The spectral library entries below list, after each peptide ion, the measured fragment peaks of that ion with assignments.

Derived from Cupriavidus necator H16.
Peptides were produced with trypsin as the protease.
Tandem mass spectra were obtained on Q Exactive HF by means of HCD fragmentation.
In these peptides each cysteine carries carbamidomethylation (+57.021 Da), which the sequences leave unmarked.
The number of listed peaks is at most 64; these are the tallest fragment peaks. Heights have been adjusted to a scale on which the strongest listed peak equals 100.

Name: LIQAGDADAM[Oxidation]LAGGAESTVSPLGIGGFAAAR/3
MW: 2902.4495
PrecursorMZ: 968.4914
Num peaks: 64
199.18 8 a2
201.09 6 internal AE
227.18 7 b2
232.14 11
246.16 5 y2
256.14 7
268.17 5 internal PLG
284.14 7
315.13 9 internal AGDA
355.20 5 internal SPLG
355.23 15 b3
388.23 5 y4
399.17 14
411.19 7
426.27 5 b4
448.22 4
456.19 5
501.73 4
515.30 12 y11^2
554.27 8
558.81 7 y12^2
568.12 4
592.32 9 y6
593.79 6
595.28 6
622.30 5
649.34 41 y7
650.81 12
686.33 6
750.85 4
755.31 26
762.43 10 y8
781.86 16
784.38 4 b8
811.34 6
819.45 31 y9
855.42 6 b9
868.40 25
882.38 10
932.53 7 y10
939.44 18
953.42 15
1002.46 13 b10
1010.47 7
1029.58 88 y11
1084.46 17
1107.53 22
1115.54 9 b11
1116.62 100 y12
1164.55 29
1186.58 14 b12
1195.60 5
1215.50 13
1215.68 22 y13
1243.60 4 b13
1279.57 21
1316.73 9 y14
1344.54 35
1368.77 4
1371.67 5 b15
1395.68 5 y30^2
1403.76 11 y15
1532.81 5 y16
1562.71 6
Match confidence: 0.99

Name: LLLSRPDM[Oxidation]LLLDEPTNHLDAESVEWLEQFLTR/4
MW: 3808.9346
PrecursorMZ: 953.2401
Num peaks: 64
272.18 7 internal WL-CO
276.17 38 y2
300.17 5 internal WL
315.17 8
389.25 19 y3
456.32 5
471.76 6 b8^2
528.30 13 b9^2
536.32 27 y4
546.79 5 y8^2
584.84 8 b10^2
664.38 39 y5
708.35 5
775.41 9 y6-H2O
776.40 7
786.45 7
793.42 100 y6
795.48 4 b7
807.42 6
906.50 63 y7
915.11 11
942.51 7 b8
947.41 6
988.52 5
1005.56 5
1044.56 6 b18^2
1045.55 10
1055.59 13 b9
1076.59 16
1092.58 50 y8
1102.08 14 b19^2
1116.59 7
1137.59 11 b20^2
1143.06 7 y19^2
1143.56 13 y19^2+i
1168.68 12 b10
1170.61 5
1175.66 7
1188.62 6
1193.53 7
1202.12 21 b21^2
1221.63 32 y9
1223.58 11
1224.07 9
1236.62 36 b22-H2O^2
1245.63 23 b22^2
1256.73 8
1265.10 5 y21^2
1276.71 5
1286.16 14 b23-H2O^2
1295.17 10 b23^2
1321.64 6 y22^2
1322.61 8
1323.62 8
1327.69 10
1351.18 9 b24-NH3^2
1359.69 70 b24^2
1390.75 5
1396.79 14 b12
1445.24 5
1452.72 13 b25^2
1477.78 10
1525.83 11 b13
1704.88 6
Match confidence: 0.99

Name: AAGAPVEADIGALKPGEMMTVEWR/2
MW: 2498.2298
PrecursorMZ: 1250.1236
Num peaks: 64
175.12 7 y1
197.13 3 internal PV
200.10 7 b3
209.75 5
243.15 5 a4
262.12 2
271.14 6 b4
325.19 3 internal GAPV
326.17 9 internal PVE
361.20 17 y2
368.19 3 b5
397.21 7 internal APVE
454.23 2
467.26 6 b6
490.24 7 y3
494.23 2
512.24 18 internal PVEAD
525.27 3
541.30 2
568.31 2 a7
596.30 7 b7
597.32 2
625.32 5 internal PVEADI
640.29 2
667.34 5 b8
690.36 3 y5
753.38 6
764.35 2 b9-H2O
782.37 17 b9
821.39 3 y6
824.41 4
859.44 5 y15^2
866.46 4
867.46 4 a10
877.45 2 b10-H2O
895.45 10 b10
952.46 10
952.98 4
994.55 3
1005.50 3 b21^2
1016.99 4 y18^2
1023.51 10 b12
1051.53 4
1115.06 32 y20^2
1136.60 10 b13
1138.49 3
1151.08 4
1153.05 2
1179.08 8 y22^2
1215.11 2
1235.55 100 y10
1241.12 6 precursor-H2O^2
1264.69 5 b14
1363.65 30 y11
1476.74 15 y12
1547.77 10 y13
1604.79 35 y14
1717.88 18 y15
1832.91 12 y16
1903.94 10 y17
2032.98 6 y18
2132.05 2 y19
2139.05 4 b22
2229.11 6 y20
Match confidence: 0.99